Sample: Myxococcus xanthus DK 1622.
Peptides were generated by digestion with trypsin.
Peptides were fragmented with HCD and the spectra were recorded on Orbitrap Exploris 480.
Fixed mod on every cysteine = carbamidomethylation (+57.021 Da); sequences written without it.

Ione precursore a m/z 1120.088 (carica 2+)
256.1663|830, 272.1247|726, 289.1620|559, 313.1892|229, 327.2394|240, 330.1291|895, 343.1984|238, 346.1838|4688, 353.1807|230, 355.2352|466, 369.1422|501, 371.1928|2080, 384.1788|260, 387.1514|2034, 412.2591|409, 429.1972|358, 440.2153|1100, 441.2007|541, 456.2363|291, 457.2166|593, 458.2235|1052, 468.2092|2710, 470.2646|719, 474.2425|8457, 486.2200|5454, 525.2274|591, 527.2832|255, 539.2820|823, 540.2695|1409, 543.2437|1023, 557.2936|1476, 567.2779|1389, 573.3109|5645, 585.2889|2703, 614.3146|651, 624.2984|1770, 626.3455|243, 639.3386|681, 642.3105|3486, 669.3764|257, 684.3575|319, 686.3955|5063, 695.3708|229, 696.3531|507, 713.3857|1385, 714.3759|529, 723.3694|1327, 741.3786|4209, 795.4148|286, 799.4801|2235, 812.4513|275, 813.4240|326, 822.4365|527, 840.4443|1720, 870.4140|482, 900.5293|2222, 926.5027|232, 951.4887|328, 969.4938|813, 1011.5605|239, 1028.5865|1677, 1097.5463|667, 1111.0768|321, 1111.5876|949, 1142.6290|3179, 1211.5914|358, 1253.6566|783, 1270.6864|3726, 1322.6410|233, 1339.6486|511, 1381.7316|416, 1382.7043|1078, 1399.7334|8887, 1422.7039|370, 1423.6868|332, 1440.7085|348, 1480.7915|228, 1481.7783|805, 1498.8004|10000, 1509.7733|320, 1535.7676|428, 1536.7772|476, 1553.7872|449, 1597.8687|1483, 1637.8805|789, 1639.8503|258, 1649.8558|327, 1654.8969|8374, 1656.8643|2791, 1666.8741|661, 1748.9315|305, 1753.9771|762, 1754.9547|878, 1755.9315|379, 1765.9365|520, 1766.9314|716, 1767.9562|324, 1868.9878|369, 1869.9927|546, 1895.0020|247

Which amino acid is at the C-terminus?
R, arginine.

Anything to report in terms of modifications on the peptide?
No modifications to list.

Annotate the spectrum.
- 289.1620: y2
- 346.1838: y3
- 474.2425: y4
- 573.3109: y5
- 686.3955: y6
- 799.4801: y7
- 900.5293: y8
- 1028.5865: y9
- 1142.6290: y10
- 1270.6864: y11
- 1399.7334: y12
- 1498.8004: y13
- 1597.8687: y14
- 1654.8969: y15
- 1868.9878: y17
- 256.1663: b3
- 371.1928: b4
- 486.2200: b5
- 585.2889: b6
- 642.3105: b7
- 741.3786: b8
- 840.4443: b9
- 969.4938: b10
- 1097.5463: b11
- 1211.5914: b12
- 1339.6486: b13
- 1440.7085: b14
- 1553.7872: b15
- 1666.8741: b16
- 1765.9365: b17
- 457.2166: y4-NH3
- 1011.5605: y9-NH3
- 1253.6566: y11-NH3
- 1381.7316: y12-H2O
- 1382.7043: y12-NH3
- 1480.7915: y13-H2O
- 1481.7783: y13-NH3
- 353.1807: b4-H2O
- 468.2092: b5-H2O
- 567.2779: b6-H2O
- 624.2984: b7-H2O
- 723.3694: b8-H2O
- 822.4365: b9-H2O
- 951.4887: b10-H2O
- 1535.7676: b15-H2O
- 343.1984: a4
- 458.2235: a5
- 557.2936: a6
- 614.3146: a7
- 713.3857: a8
- 812.4513: a9
- 1111.0768: precursor-H2O(2+)
- 272.1247: internal-GVD
- 330.1291: internal-VDD
- 355.2352: internal-VGVV
- 387.1514: internal-GVDD
- 429.1972: internal-VDDV
- 1536.7772: b15-H2O M+1
- 1766.9314: b17 M+1
- 1869.9927: y17 M+1

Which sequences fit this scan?
VGVDDVGVVEQNQTLLVQGNR 0.99